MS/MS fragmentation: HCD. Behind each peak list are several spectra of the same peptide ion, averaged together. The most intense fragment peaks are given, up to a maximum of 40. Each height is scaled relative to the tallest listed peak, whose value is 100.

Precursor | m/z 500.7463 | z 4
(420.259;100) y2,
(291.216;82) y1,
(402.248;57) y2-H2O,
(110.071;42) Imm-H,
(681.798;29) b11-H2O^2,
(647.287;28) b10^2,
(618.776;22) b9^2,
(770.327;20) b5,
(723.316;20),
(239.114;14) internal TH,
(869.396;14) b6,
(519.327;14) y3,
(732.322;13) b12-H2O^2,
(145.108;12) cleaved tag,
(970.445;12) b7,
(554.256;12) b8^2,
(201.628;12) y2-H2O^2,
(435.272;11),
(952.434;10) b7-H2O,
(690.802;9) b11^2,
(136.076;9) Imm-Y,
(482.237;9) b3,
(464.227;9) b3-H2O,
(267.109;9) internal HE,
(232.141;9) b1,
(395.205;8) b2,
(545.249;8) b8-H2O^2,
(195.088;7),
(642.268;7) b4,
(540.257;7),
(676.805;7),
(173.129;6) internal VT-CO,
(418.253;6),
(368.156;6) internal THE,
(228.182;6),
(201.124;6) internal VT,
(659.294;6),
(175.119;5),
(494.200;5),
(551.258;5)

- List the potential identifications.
  1) (itraq4)-SYSC(cam)QVTHEGSTVEK(itraq4) (99%)

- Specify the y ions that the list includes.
  y1, y2 and y3.

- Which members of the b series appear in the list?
  b1, b2, b3, b4, b5, b6, b7, b8, b9, b10 and b11.